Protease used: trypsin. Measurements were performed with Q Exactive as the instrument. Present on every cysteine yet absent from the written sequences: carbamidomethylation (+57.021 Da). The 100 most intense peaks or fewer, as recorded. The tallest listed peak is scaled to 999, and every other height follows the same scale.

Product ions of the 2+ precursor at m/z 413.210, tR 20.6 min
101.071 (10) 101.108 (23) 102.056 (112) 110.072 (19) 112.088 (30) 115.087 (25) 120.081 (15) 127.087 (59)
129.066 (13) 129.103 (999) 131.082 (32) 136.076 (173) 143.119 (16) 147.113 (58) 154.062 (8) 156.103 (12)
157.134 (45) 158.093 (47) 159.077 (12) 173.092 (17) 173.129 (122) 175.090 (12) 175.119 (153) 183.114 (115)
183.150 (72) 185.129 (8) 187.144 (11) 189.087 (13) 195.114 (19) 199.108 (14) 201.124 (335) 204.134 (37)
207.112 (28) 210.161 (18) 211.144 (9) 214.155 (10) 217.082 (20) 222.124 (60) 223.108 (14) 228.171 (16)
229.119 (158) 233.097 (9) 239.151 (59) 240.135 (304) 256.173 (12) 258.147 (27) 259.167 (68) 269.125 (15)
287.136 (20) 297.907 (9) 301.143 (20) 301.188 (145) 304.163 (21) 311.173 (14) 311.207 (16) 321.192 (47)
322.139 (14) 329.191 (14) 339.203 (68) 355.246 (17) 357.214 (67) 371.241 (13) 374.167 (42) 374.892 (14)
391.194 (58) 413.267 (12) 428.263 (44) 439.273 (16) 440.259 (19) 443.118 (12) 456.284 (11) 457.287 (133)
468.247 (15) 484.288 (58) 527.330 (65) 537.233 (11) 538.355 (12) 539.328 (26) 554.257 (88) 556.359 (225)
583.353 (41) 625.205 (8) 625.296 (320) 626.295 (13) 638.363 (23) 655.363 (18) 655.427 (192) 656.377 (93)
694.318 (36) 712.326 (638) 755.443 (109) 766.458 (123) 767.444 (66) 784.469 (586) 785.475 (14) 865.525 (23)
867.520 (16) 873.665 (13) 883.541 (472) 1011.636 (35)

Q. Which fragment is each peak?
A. immonium E at 102.056, immonium R-NH3 at 112.088, immonium Y at 136.076, y1-NH3 at 158.093, a2 at 173.129, y1 at 175.119, b2-H2O at 183.114, b2 at 201.124, y2-NH3 at 287.136, y2 at 304.163, int(SAY) at 322.139, y3-NH3 at 374.167, y3 at 391.194, y4-NH3 at 537.233, y4 at 554.257, y5 at 625.296, y5 isotope at 626.295, y6-H2O at 694.318, y6 at 712.326

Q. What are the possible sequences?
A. ISAYSER
Estimated confidence: very high
Alternative assignments: -
Apparently also in the isolation window: VEKVEVVRPGK [z=3] - y1 at 147.113, y2 at 204.134, b2 at 229.119, y3 at 301.188, b3 at 357.214, b4 at 456.284, y4 at 457.287, y5 at 556.359, y6 at 655.427, y7 at 784.469, y8 at 883.541, y9 at 1011.636